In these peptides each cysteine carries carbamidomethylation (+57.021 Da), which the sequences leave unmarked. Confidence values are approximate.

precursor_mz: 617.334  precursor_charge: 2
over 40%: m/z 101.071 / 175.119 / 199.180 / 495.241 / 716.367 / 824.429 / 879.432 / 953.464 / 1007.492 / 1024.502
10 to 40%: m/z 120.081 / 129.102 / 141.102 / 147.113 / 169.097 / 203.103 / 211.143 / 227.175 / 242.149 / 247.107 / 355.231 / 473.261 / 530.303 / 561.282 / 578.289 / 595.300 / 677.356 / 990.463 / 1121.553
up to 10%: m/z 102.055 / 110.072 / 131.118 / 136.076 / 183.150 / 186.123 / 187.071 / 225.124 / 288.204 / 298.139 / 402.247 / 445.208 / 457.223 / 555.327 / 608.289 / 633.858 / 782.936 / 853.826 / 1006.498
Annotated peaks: 175.119 is y1 +R, 288.204 is y2 +I, 402.247 is y3 +N, 530.303 is y4 +Q, 716.367 is y6 +GE, 879.432 is y7 +Y, 1007.492 is y8 +Q, 227.175 is b2 +LL, 355.231 is b3 +Q, 990.463 is y8-NH3, 495.241 is y8-H2O^2+, 199.180 is a2, 187.071 is internal-GE, 242.149 is internal-LQ, 101.071 is imm. Q, 102.055 is imm. E, 136.076 is imm. Y
Potential peptides:
- LLQYGEQNIR (prob. 0.99)
Bonds covered: 7 of 9
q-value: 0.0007
Residues the ladder does not order: G5-E6
Likely also present: IPAEFVTSTNR, charge 2, m/z 617.83; its peaks: 211.143 is b2, 578.289 is y5, 677.356 is y6, 824.429 is y7, 953.464 is y8, 1024.502 is y9, 1121.553 is y10

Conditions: Proteolytic enzyme: trypsin. The instrument was Q Exactive.